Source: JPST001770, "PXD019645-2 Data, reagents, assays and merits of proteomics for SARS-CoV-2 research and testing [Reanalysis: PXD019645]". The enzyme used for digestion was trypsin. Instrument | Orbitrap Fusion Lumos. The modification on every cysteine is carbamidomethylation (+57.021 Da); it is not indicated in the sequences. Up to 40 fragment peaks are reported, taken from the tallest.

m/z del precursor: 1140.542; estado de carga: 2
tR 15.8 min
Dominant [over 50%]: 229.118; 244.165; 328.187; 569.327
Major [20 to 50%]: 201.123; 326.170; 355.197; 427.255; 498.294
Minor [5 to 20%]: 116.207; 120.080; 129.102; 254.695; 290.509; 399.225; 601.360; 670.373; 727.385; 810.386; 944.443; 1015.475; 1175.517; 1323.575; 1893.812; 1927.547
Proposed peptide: DLVVAAQNFFCAGCGTPVEPK
Confidence in the match: very strong, 99%
Other possibilities: nothing close
Theoretical neutral mass: 2279.0715 Da
Intensity explained: 86%
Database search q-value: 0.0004
Residues the ladder does not order: D1-L2, Q7-F10, G13-C14, T16-E19, P20-K21
Peaks accounted for: 244.165 y(2) +PK | 670.373 y(6) | 727.385 y(7) +G | 944.443 y(9) +GC | 1015.475 y(10) +A | 1175.517 y(11) +C | 229.118 b(2) +DL | 328.187 b(3) +V | 427.255 b(4) +V | 498.294 b(5) +A | 569.327 b(6) +A | 129.102 y(1)-H2O | 355.197 y(3)-H2O | 201.123 a(2) | 326.170 internal-PVE | 120.080 Imm-F